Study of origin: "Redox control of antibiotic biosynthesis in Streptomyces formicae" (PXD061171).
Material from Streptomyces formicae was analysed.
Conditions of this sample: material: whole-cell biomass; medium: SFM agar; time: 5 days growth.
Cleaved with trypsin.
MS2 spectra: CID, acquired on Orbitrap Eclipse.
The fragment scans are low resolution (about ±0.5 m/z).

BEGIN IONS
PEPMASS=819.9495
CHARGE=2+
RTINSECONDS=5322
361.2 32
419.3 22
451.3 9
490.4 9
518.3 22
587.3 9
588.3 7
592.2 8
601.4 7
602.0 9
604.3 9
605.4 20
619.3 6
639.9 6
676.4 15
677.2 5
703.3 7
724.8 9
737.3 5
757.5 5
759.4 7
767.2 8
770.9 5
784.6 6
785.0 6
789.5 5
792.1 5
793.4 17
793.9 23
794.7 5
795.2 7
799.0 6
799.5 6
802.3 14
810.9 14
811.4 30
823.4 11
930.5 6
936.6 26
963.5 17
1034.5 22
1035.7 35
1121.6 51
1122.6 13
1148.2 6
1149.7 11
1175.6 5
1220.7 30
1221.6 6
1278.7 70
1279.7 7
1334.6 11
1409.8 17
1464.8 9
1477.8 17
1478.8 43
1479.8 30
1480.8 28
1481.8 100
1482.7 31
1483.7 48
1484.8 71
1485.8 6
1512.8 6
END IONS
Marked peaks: 1278.7 = b(9); 1121.6 = y(9); 1035.7 = b(7); 361.2 = y(2); 1220.7 = y(10); 811.4 = prec-H2O^2+; 936.6 = b(6); 419.3 = b(1); 1034.5 = y(8); 518.3 = b(2); 605.4 = b(3); 963.5 = y(7); 676.4 = b(4); 1122.6 = y(9) 13C; 823.4 = b(5); 1149.7 = b(8); 490.4 = a(2) or y(3); 587.3 = y(4)-NH3 or b(3)-H2O; 604.3 = y(4); 602.0 = y(10)-H2O^2+; 1464.8 = b(10); 1279.7 = b(9) 13C; 703.3 = y(5); 799.5 = y(6)-NH3; 1221.6 = y(10) 13C; 677.2 = b(4) 13C
Call: (tmtpro)-NVSAFLVNEWR (99%)
Modified residues: a TMTpro tag on the N-terminus
Molecular formula: C69[13C]7H116N18[15N]2O20
Precursor mass error: -0.4 ppm
Intensity explained: 45%
Taxon: Streptomyces formicae
Measured neutral mass: 1637.884 Da
Stretches of unproven order: none